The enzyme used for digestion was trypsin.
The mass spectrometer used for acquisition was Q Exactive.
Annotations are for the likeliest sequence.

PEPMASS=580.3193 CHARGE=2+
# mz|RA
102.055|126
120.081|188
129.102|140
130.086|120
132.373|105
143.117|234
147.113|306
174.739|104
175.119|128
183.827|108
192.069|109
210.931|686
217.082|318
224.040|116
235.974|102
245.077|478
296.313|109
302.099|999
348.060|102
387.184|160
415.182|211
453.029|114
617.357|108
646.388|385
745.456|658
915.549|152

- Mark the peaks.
  y1 +K	147.113
y5	646.388
y6 +V	745.456
b2 +DE	245.077
b3 +G	302.099
b4 +I	415.182
y1-H2O	129.102
y1-NH3	130.086
a2	217.082
a4	387.184
imm. E	102.055

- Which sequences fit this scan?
  DEGIVTLERK
Confidence in the match: very strong